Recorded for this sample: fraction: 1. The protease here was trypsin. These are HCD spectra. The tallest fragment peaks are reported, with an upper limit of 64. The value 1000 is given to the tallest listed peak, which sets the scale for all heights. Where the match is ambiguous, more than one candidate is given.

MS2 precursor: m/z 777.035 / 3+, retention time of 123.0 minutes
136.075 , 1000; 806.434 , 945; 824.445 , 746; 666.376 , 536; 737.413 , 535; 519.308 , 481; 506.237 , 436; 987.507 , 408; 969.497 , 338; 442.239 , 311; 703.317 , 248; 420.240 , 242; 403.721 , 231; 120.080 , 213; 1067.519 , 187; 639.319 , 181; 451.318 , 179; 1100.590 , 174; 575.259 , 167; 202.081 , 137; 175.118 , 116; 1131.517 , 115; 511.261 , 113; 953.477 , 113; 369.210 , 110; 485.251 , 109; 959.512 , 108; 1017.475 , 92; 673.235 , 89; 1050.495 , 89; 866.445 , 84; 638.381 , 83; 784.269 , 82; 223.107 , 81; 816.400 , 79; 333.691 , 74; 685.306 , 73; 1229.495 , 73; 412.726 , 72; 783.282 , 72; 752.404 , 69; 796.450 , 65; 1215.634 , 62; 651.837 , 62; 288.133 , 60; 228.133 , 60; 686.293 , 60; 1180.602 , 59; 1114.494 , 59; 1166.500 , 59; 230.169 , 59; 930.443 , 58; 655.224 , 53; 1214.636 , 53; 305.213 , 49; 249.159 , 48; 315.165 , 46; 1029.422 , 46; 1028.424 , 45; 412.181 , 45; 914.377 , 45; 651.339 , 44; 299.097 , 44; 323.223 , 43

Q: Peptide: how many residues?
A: It has 17 residues.

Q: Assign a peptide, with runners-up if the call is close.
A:
  (tmtpro)-DVFASYLNSNIQS(ph)PSM(ox)R	98%

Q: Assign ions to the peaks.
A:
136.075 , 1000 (Imm-Y); 806.434 , 945 (b5-18); 824.445 , 746 (b5); 666.376 , 536 (b3); 737.413 , 535 (b4); 519.308 , 481 (b2); 506.237 , 436 (y4); 987.507 , 408 (b6); 969.497 , 338 (b6-18); 442.239 , 311 (y4-64); 703.317 , 248 (y6-98); 420.240 , 242 (b1); 403.721 , 231 (unknown); 120.080 , 213 (Imm-F); 1067.519 , 187 (unknown); 639.319 , 181 (unknown); 451.318 , 179 (unknown); 1100.590 , 174 (b7); 575.259 , 167 (y5-98); 202.081 , 137 (int(NS)); 175.118 , 116 (y1); 1131.517 , 115 (y10-98); 511.261 , 113 (unknown); 953.477 , 113 (unknown); 369.210 , 110 (unknown); 485.251 , 109 (unknown); 959.512 , 108 (a6); 1017.475 , 92 (y9-98); 673.235 , 89 (y5); 1050.495 , 89 (unknown); 866.445 , 84 (unknown); 638.381 , 83 (a3); 784.269 , 82 (y6-17); 223.107 , 81 (unknown); 816.400 , 79 (y7-98); 333.691 , 74 (unknown); 685.306 , 73 (unknown); 1229.495 , 73 (y10); 412.726 , 72 (unknown); 783.282 , 72 (y6-18); 752.404 , 69 (unknown); 796.450 , 65 (a5); 1215.634 , 62 (b8 13C); 651.837 , 62 (unknown); 288.133 , 60 (y5-98^2); 228.133 , 60 (int(LN)); 686.293 , 60 (unknown); 1180.602 , 59 (unknown); 1114.494 , 59 (unknown); 1166.500 , 59 (unknown); 230.169 , 59 (unknown); 930.443 , 58 (y8-98); 655.224 , 53 (y5-18); 1214.636 , 53 (b8); 305.213 , 49 (whole tag); 249.159 , 48 (unknown); 315.165 , 46 (int(LNS)); 1029.422 , 46 (y8 13C); 1028.424 , 45 (y8); 412.181 , 45 (unknown); 914.377 , 45 (y7); 651.339 , 44 (unknown); 299.097 , 44 (unknown); 323.223 , 43 (unknown)